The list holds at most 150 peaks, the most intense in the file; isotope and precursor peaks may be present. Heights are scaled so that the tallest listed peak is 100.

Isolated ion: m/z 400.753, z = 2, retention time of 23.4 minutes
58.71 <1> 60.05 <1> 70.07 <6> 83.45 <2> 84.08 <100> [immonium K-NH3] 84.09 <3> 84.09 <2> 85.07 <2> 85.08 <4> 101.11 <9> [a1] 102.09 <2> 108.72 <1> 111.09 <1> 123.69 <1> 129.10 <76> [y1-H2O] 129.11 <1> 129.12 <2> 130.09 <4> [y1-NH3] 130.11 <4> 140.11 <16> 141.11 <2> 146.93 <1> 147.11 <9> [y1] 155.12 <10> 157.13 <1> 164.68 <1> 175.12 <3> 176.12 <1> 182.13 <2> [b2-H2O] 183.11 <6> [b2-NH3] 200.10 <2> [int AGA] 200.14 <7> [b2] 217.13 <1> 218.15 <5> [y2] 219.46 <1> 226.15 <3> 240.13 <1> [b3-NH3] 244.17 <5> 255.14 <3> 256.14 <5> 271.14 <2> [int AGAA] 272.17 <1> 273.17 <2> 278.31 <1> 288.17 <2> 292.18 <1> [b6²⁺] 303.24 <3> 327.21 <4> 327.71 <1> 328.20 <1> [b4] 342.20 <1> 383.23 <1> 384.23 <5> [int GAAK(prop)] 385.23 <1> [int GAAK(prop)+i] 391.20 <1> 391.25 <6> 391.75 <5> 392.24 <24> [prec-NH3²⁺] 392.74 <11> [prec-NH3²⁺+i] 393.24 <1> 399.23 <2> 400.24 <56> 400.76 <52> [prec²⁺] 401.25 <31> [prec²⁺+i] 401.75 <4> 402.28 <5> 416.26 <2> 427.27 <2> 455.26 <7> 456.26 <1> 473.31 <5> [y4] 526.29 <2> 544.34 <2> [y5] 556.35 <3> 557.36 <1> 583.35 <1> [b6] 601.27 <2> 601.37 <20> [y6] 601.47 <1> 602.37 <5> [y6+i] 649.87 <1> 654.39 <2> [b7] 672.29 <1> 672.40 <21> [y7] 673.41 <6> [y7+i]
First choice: KAGAAK(prop)AK (75%)
Neutral mass: 799.491 Da

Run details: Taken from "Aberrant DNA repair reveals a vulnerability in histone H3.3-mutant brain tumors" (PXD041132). The material is from Homo sapiens. Sample details: strain: U2OS; material: cells (histone gel bands from total extract). For digestion, trypsin was used. MS/MS on Q Exactive HF, fragmentation by HCD.